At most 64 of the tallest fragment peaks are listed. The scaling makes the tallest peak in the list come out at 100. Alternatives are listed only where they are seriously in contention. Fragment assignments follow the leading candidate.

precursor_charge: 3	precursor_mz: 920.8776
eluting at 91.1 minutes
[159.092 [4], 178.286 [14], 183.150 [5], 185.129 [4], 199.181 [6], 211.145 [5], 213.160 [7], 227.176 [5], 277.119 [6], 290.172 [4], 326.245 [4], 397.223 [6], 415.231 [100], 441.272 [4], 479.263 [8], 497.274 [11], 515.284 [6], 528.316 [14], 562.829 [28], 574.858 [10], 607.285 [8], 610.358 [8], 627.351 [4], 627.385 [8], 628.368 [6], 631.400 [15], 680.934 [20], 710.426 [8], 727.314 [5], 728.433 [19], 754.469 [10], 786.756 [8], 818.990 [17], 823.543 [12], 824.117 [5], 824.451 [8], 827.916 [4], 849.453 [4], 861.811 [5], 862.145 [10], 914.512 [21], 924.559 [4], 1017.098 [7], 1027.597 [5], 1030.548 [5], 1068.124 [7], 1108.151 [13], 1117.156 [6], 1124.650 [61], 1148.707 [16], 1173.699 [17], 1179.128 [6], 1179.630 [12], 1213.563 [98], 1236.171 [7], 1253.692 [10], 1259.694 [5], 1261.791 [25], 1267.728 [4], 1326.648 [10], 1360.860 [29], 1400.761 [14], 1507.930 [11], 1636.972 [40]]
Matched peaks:
imm W	159.092
internal-PL-CO	183.150
a2	199.181
internal-PL	211.145
internal-VL	213.160
b2	227.176
internal-FE	277.119
internal-VLL	326.245
y4-H2O	397.223
y4	415.231
b4	441.272
y5	528.316
y10++	562.829
b10++	574.858
y6-NH3	610.358
y11++	627.351
y6	627.385
b11++	631.400
b12++	680.934
y7-H2O	710.426
y7	728.433
b13++	754.469
b14++	818.990
b7	823.543
y8	914.512
b17++	1017.098
y9	1027.597
b19-H2O++	1108.151
b19++	1117.156
y10	1124.650
b10	1148.707
b20++	1173.699
y11	1253.692
b11	1261.791
y22++	1267.728
b12	1360.860
y12	1400.761
b13	1507.930
b14	1636.972
Interpretation: LIDVLLRPEVLVFEPLWTVIPGNK, probability 98%
Mods: none; Formula: C133H214N30O33; Monoisotopic mass: 2759.5990 Da; Error: +4.3 ppm; Cleavages seen: 14 of 23; Protein: Bifunctional glutathionylspermidine synthetase/amidase (gss, P0AES0)

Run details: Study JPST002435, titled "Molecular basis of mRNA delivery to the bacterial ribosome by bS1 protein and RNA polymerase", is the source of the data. The sample was obtained from Escherichia coli. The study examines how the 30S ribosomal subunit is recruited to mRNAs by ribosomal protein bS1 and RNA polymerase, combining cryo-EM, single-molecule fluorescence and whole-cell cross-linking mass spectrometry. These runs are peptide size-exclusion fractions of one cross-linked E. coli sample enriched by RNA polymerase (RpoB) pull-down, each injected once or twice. Sample conditions: fraction: peptide SEC fraction 6. Peptides were produced with trypsin as the protease. The spectra come from Orbitrap Fusion Lumos, and fragmentation was by HCD.